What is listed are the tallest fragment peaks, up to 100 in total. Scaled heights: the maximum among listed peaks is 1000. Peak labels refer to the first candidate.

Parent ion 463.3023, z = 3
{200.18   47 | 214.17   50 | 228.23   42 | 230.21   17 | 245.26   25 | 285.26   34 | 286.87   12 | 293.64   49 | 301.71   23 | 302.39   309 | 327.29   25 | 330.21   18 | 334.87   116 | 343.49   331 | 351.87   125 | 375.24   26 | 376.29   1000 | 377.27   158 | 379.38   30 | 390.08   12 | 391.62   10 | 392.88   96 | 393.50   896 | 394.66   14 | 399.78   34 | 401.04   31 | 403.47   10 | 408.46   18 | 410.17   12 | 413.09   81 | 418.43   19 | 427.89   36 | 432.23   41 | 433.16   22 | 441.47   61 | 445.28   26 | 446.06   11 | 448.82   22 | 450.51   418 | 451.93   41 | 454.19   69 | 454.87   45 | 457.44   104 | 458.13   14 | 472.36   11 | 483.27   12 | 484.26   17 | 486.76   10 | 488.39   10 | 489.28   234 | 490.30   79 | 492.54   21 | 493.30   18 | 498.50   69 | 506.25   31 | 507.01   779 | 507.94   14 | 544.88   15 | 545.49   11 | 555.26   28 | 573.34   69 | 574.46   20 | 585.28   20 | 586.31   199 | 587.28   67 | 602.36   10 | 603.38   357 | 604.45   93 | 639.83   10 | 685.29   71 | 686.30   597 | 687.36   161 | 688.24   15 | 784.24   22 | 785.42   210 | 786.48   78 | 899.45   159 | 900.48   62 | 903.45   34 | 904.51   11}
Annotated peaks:
  376.29 y1 +K[TMT6plex]
  489.28 y2 +L
  603.38 y3 +N
  302.39 y3^2
  351.87 y4^2 +V
  573.34 b3 +[TMT6plex]-EIT
  686.30 b4 +L
  343.49 b4^2
  785.42 b5 +V
  393.50 b5^2
  899.45 b6 +N
  450.51 b6^2
  507.01 b7^2 +L
  586.31 y3-17
  454.19 b2-18
  555.26 b3-18
  334.87 b4-18^2
  457.44 p-18^3
  377.27 y1 isotope
  490.30 y2 isotope
  574.46 b3 isotope
  587.28 y3-17 isotope
  604.45 y3 isotope
  687.36 b4 isotope
  786.48 b5 isotope
  900.48 b6 isotope
What it could be:
* [TMT6plex]-EITLVNLK[TMT6plex] [99%]
Mods: a TMT 6/10/11-plex tag on the N-terminus and a TMT 6/10/11-plex tag on K8
Formula: C58[13C]8H116N12[15N]2O17
Calculated mass: 1386.8852 Da
Precursor mass error: -0.1 ppm
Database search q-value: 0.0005
Organism: Homo sapiens
Order not fixed by the main ion series: E1-T3

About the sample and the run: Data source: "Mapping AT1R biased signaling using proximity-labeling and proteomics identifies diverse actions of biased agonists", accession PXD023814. Organism of origin: Homo sapiens. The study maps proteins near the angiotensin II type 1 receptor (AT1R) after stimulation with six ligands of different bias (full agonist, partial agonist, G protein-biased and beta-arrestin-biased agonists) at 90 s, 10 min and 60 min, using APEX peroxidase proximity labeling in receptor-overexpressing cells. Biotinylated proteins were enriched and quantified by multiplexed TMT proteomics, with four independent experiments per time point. The protease here was trypsin. Fragmentation type: CID. Fragment tolerance: 0.5 m/z.